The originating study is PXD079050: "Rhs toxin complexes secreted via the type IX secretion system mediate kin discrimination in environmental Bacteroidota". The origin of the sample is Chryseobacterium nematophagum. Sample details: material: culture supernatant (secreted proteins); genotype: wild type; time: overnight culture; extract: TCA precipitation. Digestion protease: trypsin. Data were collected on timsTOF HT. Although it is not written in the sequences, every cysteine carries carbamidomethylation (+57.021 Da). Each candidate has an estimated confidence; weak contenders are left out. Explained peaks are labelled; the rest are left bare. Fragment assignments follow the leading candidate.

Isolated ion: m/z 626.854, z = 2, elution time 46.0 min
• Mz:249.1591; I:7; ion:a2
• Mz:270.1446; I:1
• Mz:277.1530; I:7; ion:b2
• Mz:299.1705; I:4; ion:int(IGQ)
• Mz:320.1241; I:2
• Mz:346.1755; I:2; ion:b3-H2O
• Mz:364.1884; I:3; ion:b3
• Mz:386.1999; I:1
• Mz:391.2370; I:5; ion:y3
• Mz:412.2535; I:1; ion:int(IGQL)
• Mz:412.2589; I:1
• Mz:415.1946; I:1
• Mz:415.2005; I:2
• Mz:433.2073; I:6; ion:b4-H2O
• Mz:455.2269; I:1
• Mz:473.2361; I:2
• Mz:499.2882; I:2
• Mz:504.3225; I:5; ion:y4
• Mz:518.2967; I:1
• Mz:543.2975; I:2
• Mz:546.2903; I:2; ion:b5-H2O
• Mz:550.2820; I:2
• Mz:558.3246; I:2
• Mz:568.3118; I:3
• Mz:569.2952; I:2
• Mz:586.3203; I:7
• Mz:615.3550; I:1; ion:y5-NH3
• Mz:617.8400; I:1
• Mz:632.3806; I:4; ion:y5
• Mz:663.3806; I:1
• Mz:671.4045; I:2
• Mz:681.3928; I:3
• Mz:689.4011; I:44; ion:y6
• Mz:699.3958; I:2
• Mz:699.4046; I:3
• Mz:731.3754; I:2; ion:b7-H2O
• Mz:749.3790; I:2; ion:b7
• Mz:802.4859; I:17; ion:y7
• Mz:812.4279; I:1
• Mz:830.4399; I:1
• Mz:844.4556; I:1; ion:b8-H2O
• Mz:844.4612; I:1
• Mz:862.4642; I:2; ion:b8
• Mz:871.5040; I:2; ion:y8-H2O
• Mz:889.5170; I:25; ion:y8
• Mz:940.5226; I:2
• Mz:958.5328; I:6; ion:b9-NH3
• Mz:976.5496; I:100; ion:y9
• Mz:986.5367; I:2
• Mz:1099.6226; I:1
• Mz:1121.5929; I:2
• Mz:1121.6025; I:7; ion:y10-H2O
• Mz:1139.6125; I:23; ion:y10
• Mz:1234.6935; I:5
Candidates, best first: {"IYSSIGQLIMK": "99%"}
PTMs: none
Calculated monoisotopic mass: 1251.6897 Da
Explained intensity: 82%